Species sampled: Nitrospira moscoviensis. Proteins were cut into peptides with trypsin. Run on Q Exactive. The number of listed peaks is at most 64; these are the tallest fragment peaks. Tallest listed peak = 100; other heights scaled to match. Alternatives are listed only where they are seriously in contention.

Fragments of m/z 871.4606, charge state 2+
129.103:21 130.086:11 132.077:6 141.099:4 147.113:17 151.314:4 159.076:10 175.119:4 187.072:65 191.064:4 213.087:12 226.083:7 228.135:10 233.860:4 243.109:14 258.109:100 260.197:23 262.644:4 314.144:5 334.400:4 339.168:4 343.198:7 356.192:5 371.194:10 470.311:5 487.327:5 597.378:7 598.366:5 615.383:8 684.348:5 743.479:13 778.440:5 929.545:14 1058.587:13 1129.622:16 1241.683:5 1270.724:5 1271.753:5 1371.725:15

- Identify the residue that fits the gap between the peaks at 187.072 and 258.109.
  Taking the difference yields 71.037, in agreement with alanine (A), residue mass 71.037.

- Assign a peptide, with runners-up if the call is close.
  - DAAINQAEGEKQQVIK	confident

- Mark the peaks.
  147.113	y_1
260.197	y_2
487.327	y_4
615.383	y_5
743.479	y_6
929.545	y_8
1058.587	y_9
1129.622	y_10
1371.725	y_12
187.072	b_2
258.109	b_3
371.194	b_4
129.103	y_1-18
130.086	y_1-17
159.076	a_2
343.198	a_4
228.135	int(IN)
243.109	int(NQ)
314.144	int(NQA)
356.192	int(INQ)

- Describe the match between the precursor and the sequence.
  Theory gives m/z 871.4576; the error is then +3.5 ppm.